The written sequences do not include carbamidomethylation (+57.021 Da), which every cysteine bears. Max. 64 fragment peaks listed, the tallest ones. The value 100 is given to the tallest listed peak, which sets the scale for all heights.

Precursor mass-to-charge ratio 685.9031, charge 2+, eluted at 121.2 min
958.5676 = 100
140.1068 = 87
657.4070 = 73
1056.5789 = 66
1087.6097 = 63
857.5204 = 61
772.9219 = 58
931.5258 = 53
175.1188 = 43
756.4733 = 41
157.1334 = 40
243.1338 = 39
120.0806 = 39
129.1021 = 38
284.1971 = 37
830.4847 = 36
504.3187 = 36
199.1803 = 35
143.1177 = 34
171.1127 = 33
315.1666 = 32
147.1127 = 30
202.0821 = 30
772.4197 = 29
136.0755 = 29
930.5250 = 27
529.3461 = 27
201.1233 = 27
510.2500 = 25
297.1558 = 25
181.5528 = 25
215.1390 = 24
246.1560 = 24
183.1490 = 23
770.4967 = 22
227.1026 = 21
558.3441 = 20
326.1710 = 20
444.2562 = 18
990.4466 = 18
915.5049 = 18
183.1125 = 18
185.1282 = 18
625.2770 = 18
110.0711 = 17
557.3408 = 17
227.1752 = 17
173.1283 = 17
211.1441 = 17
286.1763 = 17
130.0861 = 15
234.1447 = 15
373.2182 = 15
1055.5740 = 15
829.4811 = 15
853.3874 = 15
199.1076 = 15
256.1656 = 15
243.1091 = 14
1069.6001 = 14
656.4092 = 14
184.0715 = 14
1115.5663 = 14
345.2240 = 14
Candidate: GLLETTVQK[+56.0262]VAR - fairly confident, 90%
Mods: propionylation on K9
Calculated monoisotopic mass: 1369.7929 Da
Error: -0.9 ppm
Intensity explained: 30%
Backbone bonds with an ion: 10 of 11
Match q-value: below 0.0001
Source protein: U4/U6.U5 tri-snRNP-associated protein 1 (SART1, O43290)
Residues: 649-660
Taxon: Homo sapiens
Peaks accounted for:
958.5676 → y8
657.4070 → y5
1087.6097 → y9
857.5204 → y7
175.1188 → y1
756.4733 → y6
284.1971 → b3
143.1177 → a2
171.1127 → b2
529.3461 → y4
246.1560 → y2
1069.6001 → y9-H2O
345.2240 → y3

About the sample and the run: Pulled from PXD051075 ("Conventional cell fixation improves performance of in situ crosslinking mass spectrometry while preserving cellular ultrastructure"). The study's record names Escherichia coli and Homo sapiens. Sample details: strain: A549; material: cells; treatment: 4% formaldehyde fixation; dose: 1 mM labeling reagent; time: 30 min labeling; medium: Ham's F-12K with 10% FBS. Digestion of the proteins employed trypsin. Tandem mass spectra were obtained on Orbitrap Eclipse by means of HCD fragmentation.